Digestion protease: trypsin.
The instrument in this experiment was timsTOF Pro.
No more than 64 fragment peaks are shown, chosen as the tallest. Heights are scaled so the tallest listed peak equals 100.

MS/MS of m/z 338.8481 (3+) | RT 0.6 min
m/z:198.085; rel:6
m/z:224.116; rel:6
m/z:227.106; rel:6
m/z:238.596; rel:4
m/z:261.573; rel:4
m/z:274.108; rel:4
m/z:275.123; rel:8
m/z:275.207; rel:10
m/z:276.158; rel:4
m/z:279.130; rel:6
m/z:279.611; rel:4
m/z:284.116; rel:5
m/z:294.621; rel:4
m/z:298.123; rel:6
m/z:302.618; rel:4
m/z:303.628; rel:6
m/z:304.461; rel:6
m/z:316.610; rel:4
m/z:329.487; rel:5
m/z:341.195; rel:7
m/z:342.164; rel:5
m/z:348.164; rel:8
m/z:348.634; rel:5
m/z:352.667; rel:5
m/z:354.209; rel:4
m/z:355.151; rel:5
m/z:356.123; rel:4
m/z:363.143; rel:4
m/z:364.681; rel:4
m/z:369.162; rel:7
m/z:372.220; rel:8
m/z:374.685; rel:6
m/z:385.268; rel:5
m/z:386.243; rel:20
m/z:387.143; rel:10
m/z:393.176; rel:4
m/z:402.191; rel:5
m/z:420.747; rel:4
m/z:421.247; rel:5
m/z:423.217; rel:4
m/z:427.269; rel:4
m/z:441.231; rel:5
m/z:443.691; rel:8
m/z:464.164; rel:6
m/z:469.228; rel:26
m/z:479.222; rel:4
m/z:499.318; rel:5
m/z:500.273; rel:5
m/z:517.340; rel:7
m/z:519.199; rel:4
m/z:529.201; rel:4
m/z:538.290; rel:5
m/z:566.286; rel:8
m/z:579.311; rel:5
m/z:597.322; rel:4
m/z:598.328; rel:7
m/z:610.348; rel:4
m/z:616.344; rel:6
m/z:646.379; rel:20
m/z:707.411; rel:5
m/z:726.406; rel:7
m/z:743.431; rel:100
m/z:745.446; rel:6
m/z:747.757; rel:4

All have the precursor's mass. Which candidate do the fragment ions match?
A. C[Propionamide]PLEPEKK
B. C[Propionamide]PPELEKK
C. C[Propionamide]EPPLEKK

Candidate B. The b and y ion matches total 4 for A, 7 for B and 3 for C.

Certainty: near certain, 99%
Interpreted peaks: y2 = 275.207 | b3 = 369.162 | y6++ = 372.220 | y3-H2O = 386.243 | y7++ = 420.747 | int(PELE) = 469.228 | int(ELEK) = 500.273 | y4 = 517.340 | int(PPELE) = 566.286 | y5 = 646.379 | y6-NH3 = 726.406 | y6 = 743.431